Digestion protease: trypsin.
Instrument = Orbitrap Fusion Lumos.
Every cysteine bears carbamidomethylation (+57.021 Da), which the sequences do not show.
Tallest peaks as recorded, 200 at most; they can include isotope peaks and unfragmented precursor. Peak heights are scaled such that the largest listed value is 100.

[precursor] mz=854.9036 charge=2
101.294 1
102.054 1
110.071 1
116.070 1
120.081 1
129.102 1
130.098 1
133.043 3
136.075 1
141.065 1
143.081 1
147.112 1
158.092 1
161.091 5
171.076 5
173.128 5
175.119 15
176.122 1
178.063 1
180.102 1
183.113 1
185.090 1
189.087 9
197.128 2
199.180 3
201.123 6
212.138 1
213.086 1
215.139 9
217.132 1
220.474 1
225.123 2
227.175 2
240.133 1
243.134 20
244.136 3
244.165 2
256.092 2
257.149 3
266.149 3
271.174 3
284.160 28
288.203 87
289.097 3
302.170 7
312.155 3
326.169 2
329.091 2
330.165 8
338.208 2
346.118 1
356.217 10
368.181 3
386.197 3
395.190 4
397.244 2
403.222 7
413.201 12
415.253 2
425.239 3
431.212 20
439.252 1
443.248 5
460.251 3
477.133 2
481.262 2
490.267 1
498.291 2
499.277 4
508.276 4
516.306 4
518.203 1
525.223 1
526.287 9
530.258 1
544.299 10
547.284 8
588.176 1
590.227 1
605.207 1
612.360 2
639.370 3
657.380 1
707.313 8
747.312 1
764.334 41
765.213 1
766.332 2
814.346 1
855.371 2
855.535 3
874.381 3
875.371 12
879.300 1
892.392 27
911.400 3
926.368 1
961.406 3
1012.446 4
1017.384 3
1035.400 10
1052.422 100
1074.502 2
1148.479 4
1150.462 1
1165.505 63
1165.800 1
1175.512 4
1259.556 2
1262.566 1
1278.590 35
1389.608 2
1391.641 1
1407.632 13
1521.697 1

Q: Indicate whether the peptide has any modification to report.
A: No, nothing to report.

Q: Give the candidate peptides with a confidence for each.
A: TSLELLCQGCSGDIR
Estimated probability: 0.99

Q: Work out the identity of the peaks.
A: 1052.422 (y9) | 288.203 (y2) | 1165.505 (y10) | 764.334 (y7) | 1278.590 (y11) | 284.160 (b3-H2O) | 892.392 (y8) | 243.134 (int LE) | 431.212 (b4) | 175.119 (y1) | 1407.632 (y12) | 413.201 (b4-H2O) | 875.371 (y8-NH3) | 1035.400 (y9-NH3) | 356.217 (int LEL) | 544.299 (b5) | 189.087 (b2) | 526.287 (b5-H2O) | 215.139 (int LE-CO) | 330.165 (int SLE) | 547.284 (y5) | 707.313 (y6) | 302.170 (b3) | 201.123 (int SL) | 171.076 (b2-H2O) | 161.091 (a2) | 443.248 (int SLEL) | 173.128 (int SL-CO) | 516.306 (a5) | 1148.479 (y10-NH3) | 133.043 (imm C(cam)) | 271.174 (y2-NH3) | 289.097 (int CQ) | 244.136 (int LE iso1) | 874.381 (y8-H2O) | 639.370 (b6-H2O) | 312.155 (int SLE-H2O) | 199.180 (int LL-CO) | 460.251 (y4) | 227.175 (int LL) | 225.123 (int LE-H2O) | 338.208 (int LEL-H2O) | 346.118 (int CQG) | 747.312 (y7-NH3) | 518.203 (y9-NH3(2+)) | 657.380 (b6) | 183.113 (int SL-H2O) | 530.258 (y5-NH3) | 158.092 (y1-NH3) | 176.122 (y1 iso1) | 102.054 (imm E)

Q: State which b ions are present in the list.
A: b2, b3, b4, b5 and b6.

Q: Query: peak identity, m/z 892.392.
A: That peak, m/z 892.392, is y8: the last 8 residues (QGCSGDIR), charge 1+.

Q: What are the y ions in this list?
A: y1, y2, y4, y5, y6, y7, y8, y9, y10, y11 and y12.